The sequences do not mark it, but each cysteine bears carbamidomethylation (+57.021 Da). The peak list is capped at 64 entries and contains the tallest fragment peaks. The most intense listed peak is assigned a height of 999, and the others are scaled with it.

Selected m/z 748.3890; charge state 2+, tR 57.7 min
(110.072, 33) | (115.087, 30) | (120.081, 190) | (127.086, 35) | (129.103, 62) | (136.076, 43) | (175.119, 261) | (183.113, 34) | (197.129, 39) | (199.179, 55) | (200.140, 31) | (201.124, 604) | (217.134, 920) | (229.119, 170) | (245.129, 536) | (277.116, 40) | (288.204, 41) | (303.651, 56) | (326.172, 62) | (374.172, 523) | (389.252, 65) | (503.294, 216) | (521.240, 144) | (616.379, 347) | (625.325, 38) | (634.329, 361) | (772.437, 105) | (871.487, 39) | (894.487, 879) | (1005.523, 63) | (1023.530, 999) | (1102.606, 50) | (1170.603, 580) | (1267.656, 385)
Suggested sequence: DLPFEFMLNTLR (99%)
Precursor mass error: +6.3 ppm; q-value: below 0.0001; Neutral mass: 1494.763 Da; Order not fixed by the main ion series: D1-L2, F6-M7
Assignments:
120.08	immonium F
175.12	y1
201.12	a2
217.13	int(PF-28)
229.12	b2
245.13	int(PF)
288.20	y2
326.17	b3
374.17	int(PFE)
389.25	y3
503.29	y4
521.24	int(PFEF)
616.38	y5
625.33	y10-18^2+
634.33	y10^2+
894.49	y7
1005.52	y8-18
1023.53	y8
1170.60	y9
1267.66	y10

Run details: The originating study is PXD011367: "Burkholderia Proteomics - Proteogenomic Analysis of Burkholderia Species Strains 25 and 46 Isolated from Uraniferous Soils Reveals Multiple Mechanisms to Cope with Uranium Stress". In terms of species, the sample is from Burkholderia sp. H5.7(2011). Experimental condition: strain: SRS-46; genome: SAMN08567954; material: cells; treatment: untreated (no uranium); dose: 0 µM uranium; time: 1 day; medium: 4 M medium with 0.04% yeast extract. The proteins were cleaved with trypsin. Data were collected on Q Exactive.